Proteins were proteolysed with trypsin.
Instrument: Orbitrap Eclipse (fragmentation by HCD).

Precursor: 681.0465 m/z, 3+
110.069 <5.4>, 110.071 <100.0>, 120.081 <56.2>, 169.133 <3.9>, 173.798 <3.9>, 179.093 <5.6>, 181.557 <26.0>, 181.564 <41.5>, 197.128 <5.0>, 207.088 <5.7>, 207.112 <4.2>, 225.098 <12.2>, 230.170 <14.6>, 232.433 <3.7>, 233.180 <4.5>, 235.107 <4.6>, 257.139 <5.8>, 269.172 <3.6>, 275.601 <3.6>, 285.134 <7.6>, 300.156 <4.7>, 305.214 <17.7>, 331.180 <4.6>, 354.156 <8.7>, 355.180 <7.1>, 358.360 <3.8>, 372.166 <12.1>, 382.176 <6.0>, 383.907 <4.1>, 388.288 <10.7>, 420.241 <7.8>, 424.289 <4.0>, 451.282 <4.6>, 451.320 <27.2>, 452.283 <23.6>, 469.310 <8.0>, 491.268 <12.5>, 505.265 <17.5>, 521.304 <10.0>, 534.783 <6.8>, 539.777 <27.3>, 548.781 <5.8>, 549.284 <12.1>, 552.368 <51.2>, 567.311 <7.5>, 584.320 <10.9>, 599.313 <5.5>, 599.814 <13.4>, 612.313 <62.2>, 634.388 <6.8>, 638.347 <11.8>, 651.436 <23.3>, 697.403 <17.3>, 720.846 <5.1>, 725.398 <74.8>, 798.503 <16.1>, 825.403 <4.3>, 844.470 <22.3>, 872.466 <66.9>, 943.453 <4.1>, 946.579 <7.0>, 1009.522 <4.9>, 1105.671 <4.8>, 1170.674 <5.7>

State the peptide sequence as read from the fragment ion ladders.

The precursor sits at m/z 681.0465 with charge 3+, so the neutral mass is 2040.118 Da.

We read the y series from the C-terminus, starting from water plus a proton (19.018):
y1 451.320: +432.302 = K(+304.21)
y2 552.368: +101.048 = T
y3 651.436: +99.068 = V
y4 798.503: +147.067 = F
Difference between MH+ and the last y ion: 1242.62 = unidentified residues

b series read N-terminus first; origin at a proton (1.007):
b1 452.283: +451.276 = F with the terminal +304.21
b2 612.313: +160.030 = C(+57.02)
b3 725.398: +113.085 = L/I
b4 872.466: +147.068 = F
b5 1009.522: +137.056 = H

Across the two ladders, b 1009.522 to the complement of y 798.503: 234.11 = a gap, perhaps A + Y, or F + S, or H + P

Reading, N- to C-terminus: (+304.21)-FC(+57.02)LFH<234.11>FVTK(+304.21) (unresolved stretches are given as masses). Each L may be isoleucine.

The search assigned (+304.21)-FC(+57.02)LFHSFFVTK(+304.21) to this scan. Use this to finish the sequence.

Gap 234.11 -> SF (234.100)
Total: 2040.115 Da calculated, 2040.118 Da from the precursor.

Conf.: high
Annotated peaks: 110.071 (immonium H), 120.081 (immonium F), 207.088 (internal-HS-H2O), 207.112 (internal-SF-CO), 225.098 (internal-HS), 235.107 (internal-SF), 257.139 (internal-FH-CO), 285.134 (internal-FH), 305.214 (intact tag), 354.156 (internal-FHS-H2O), 372.166 (internal-FHS), 382.176 (internal-SFF), 424.289 (a1), 451.320 (y1), 452.283 (b1), 505.265 (b5^2), 539.777 (b6-H2O^2), 548.781 (b6^2), 552.368 (y2), 584.320 (a2), 612.313 (b2), 651.436 (y3), 697.403 (a3), 725.398 (b3), 798.503 (y4), 844.470 (a4), 872.466 (b4), 1009.522 (b5)